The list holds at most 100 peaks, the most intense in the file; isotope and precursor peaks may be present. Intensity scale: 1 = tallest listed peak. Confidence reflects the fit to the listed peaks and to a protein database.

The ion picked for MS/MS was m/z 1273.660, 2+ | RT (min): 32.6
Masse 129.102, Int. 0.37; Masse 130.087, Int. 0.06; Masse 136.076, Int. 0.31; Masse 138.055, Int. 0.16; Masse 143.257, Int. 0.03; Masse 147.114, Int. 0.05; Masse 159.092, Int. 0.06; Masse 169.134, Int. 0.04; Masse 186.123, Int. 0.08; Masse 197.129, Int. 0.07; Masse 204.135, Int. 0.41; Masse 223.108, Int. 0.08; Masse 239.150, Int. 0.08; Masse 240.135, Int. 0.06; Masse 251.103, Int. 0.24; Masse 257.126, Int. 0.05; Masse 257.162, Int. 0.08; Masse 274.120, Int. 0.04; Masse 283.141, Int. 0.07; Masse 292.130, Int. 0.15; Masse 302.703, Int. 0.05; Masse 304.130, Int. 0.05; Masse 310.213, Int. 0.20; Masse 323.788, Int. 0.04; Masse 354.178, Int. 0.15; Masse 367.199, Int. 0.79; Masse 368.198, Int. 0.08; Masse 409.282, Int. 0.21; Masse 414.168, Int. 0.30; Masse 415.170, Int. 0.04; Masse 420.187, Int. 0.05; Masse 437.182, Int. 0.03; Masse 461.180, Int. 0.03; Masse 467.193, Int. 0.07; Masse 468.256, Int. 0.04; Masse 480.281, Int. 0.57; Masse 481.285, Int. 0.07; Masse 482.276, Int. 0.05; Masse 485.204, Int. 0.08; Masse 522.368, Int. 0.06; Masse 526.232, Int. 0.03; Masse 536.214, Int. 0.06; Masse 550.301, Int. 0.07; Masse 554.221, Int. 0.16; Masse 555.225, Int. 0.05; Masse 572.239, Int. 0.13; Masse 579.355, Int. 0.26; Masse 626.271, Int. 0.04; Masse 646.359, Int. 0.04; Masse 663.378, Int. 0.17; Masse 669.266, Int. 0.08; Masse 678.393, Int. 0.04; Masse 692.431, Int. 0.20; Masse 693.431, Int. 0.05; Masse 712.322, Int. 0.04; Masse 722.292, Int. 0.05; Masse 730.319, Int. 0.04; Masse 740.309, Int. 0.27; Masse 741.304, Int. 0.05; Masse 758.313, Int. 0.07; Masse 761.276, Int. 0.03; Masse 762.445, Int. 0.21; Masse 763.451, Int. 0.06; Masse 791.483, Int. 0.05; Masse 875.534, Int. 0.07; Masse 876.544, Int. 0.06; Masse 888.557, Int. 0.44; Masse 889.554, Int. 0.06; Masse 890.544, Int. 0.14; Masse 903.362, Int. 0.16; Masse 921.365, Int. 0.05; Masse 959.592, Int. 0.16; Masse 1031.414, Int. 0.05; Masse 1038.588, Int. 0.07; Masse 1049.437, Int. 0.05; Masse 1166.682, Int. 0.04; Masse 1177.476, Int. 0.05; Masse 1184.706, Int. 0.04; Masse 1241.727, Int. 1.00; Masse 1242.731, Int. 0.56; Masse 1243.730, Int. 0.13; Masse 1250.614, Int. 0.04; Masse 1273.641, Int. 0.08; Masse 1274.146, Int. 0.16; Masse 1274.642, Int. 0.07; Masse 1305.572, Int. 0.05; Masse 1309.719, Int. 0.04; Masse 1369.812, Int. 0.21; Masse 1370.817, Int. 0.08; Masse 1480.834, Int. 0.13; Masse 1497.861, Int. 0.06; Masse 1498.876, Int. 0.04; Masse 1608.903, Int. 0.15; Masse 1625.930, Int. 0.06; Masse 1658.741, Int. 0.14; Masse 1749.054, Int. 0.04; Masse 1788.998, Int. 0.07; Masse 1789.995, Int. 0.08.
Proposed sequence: SYYASWYQQKPGQAPVLVIYGK (99%)
PTMs: none | Elemental formula: C122H176N28O32 | Explained intensity: 80% | Bond coverage: 17 of 21 | Protein: Immunoglobulin lambda variable 3-19 (IGLV3-19, P01714) | Taxon: Homo sapiens | Precursor neutral mass: 2545.305 Da | Residues whose order the peaks leave open: S1-Y2, P11-Q13, P15-V16
Assigned peaks:
147.114,y1 +K
204.135,y2 +G
367.199,y3 +Y
480.281,y4 +I
579.355,y5 +V
692.431,y6 +L
888.557,y8 +PV
959.592,y9 +A
1241.727,y12 +PGQ
1369.812,y13 +K
1497.861,y14 +Q
1625.930,y15 +Q
1788.998,y16 +Y
251.103,b2 +SY
414.168,b3 +Y
485.204,b4 +A
572.239,b5 +S
758.313,b6 +W
921.365,b7 +Y
1049.437,b8 +Q
1177.476,b9 +Q
1305.572,b10 +K
1658.741,b14
129.102,y1-H2O
130.087,y1-NH3
186.123,y2-H2O
1480.834,y14-NH3
1608.903,y15-NH3
467.193,b4-H2O
554.221,b5-H2O
740.309,b6-H2O
903.362,b7-H2O
1031.414,b8-H2O
223.108,a2
730.319,a6
169.134,int PV-CO
197.129,int PV
257.126,int QQ
257.162,int QK
274.120,int SW
283.141,int PGQ
292.130,int YQ
310.213,int PVL
354.178,int PGQA
409.282,int PVLV
420.187,int YQQ
437.182,int SWY
522.368,int PVLVI
550.301,int PGQAPV
136.076,immonium Y
159.092,immonium W
415.170,b3 isotope
481.285,y4 isotope
555.225,b5-H2O isotope
693.431,y6 isotope
889.554,y8 isotope
1242.731,y12 isotope
1243.730,y12 2nd isotope
1370.817,y13 isotope
1498.876,y14 isotope
1789.995,y16 isotope

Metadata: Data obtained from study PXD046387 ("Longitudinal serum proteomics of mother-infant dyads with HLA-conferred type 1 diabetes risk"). The sample was sourced from Homo sapiens. Experimental condition: material: serum; clinical group: HLA-conferred type 1 diabetes risk. Cleaved with trypsin. MS/MS on Q Exactive HF, fragmentation by HCD.